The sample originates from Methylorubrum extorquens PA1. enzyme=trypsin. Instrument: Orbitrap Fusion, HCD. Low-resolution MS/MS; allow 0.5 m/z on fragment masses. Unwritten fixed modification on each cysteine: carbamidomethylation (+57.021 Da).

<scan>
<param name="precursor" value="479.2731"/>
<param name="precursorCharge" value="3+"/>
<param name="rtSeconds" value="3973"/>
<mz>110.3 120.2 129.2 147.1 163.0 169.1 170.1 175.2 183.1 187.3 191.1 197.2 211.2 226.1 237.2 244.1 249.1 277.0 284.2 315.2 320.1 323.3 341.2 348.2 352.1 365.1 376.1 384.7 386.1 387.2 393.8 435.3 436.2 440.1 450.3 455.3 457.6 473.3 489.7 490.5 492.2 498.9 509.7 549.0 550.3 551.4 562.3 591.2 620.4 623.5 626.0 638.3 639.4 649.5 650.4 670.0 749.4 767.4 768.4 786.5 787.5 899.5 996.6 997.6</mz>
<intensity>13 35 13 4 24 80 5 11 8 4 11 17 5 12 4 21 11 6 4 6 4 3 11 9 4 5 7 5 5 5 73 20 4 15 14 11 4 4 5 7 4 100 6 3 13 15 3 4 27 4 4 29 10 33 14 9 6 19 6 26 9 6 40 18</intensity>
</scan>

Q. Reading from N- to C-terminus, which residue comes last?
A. Arginine, R.

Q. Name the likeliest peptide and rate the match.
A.
#1 PVSGVPLHVDFLR [99%]

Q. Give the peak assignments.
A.
120.2 → immonium F
169.1 → a2
175.2 → y1
197.2 → b2
284.2 → b3
323.3 → b4-H2O
341.2 → b4
393.8 → y6(2+)
435.3 → y3
436.2 → y3 iso1
450.3 → y7(2+)
498.9 → y8(2+)
550.3 → y4
620.4 → y11(2+)
649.5 → y5
670.0 → y12(2+)
786.5 → y6
899.5 → y7
996.6 → y8
997.6 → y8 iso1

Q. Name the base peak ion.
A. The peak at m/z 498.9 is y8(2+): the last 8 residues (PLHVDFLR), charge 2+.

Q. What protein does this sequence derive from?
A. Large ribosomal subunit protein bL25 (rplY, A9W5L4), residues 84 to 96.

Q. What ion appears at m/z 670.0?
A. For m/z 670.0, the assignment is y12(2+): the last 12 residues (VSGVPLHVDFLR), charge 2+.

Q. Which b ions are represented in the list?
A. b2, b3 and b4.